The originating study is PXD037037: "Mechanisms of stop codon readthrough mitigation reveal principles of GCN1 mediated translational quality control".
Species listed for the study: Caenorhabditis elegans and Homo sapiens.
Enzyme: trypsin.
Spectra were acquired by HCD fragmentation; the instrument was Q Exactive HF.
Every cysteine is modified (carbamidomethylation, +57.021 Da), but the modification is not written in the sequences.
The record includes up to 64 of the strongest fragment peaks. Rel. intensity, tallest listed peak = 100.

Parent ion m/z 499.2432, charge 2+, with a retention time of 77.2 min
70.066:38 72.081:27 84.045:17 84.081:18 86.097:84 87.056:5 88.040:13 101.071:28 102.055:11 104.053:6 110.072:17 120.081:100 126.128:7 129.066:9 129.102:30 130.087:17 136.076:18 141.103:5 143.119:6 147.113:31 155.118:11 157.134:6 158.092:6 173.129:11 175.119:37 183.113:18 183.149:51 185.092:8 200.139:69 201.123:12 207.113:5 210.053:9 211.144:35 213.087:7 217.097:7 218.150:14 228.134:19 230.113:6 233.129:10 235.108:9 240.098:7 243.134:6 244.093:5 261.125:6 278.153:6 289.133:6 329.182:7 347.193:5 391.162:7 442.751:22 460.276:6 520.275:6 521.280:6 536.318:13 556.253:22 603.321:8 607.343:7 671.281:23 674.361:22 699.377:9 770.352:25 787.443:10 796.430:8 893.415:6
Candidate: NLVDSYMR
Confidence: 0.98
PTMs: none
Chemical formula: C42H68N12O14S
Precursor error: +2.0 ppm
Protein: Dynamin (dyn-1, P39055)
Neutral mass: 996.472 Da
Annotation: 175.119 -> y1, 556.253 -> y4, 671.281 -> y5, 770.352 -> y6, 228.134 -> b2, 158.092 -> y1-NH3, 289.133 -> y2-NH3, 87.056 -> a1, 200.139 -> a2, 72.081 -> imm. V, 86.097 -> imm. L/I, 88.040 -> imm. D, 104.053 -> imm. M, 136.076 -> imm. Y